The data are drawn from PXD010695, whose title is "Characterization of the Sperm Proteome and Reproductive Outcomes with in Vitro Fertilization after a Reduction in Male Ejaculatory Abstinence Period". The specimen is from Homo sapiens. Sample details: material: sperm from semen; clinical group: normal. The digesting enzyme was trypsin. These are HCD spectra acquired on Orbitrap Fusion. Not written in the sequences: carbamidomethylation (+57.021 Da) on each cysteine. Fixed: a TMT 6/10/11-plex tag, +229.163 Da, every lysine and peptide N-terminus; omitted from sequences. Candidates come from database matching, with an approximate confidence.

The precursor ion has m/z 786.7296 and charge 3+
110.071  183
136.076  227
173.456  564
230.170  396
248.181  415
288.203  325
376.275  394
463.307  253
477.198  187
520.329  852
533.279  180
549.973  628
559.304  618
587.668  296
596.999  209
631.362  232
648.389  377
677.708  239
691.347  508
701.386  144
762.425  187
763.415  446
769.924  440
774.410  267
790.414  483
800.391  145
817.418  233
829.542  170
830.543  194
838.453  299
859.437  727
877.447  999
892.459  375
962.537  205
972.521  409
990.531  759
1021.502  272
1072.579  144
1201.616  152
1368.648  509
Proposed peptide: STDTGVSLPSYEEDQGSK (0.99)
Modified residues: only the fixed ones
Molecular formula: C94[13C]8H162N22[15N]2O39
Monoisotopic mass: 2357.1640 Da
Precursor error: +1.3 ppm
Explained intensity: 61%
Backbone bonds with an ion: 12 of 17
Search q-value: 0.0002
Source protein: HIG1 domain family member 1A, mitochondrial (HIGD1A, Q9Y241)
Protein positions: 2-19
Neutral mass: 2357.167 Da
Marked peaks: 136.076: immonium Y | 230.170: tag ion | 376.275: y1+ | 463.307: y2+ | 477.198: internal PSYE | 520.329: y3+ | 533.279: b3+ | 631.362: y4-NH3+ | 648.389: y4+ | 691.347: b5+ | 762.425: a6+ | 763.415: y5+ | 790.414: b6+ | 859.437: b7-H2O+ | 877.447: b7+ | 892.459: y6+ | 962.537: a8+ | 972.521: b8-H2O+ | 990.531: b8+ | 1021.502: y7+ | 1368.648: y10+